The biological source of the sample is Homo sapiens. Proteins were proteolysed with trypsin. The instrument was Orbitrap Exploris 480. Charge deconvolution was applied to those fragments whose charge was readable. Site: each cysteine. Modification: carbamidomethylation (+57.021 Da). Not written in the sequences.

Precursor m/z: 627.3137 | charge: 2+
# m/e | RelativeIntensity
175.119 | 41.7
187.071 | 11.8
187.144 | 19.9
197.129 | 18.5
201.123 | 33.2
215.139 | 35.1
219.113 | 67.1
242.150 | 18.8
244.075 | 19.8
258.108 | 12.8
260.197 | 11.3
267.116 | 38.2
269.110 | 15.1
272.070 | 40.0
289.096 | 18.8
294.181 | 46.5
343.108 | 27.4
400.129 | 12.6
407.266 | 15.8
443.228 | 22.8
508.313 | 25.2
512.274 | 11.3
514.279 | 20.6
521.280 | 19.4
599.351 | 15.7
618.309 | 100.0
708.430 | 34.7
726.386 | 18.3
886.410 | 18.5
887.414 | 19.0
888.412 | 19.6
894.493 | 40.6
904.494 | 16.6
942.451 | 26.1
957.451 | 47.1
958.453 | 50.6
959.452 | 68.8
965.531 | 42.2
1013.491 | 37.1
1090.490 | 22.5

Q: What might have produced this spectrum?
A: QCAGESITLFK (almost certain, 99%)

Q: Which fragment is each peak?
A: int(AGE) 258.108 | b2-NH3 272.070 | b2 289.096 | y2 294.181 | b3-NH3 343.108 | b4-NH3 400.129 | y3 407.266 | y4 508.313 | precursor-H2O^2 618.309 | y6 708.430 | y8 894.493 | y9 965.531 | b10-NH3 1090.490

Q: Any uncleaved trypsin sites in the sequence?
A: No, none.

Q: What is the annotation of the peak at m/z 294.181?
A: At m/z 294.181 the ion is y2, which denotes the last 2 residues (FK), charge 1+.

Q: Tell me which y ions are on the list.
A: y2, y3, y4, y6, y8 and y9.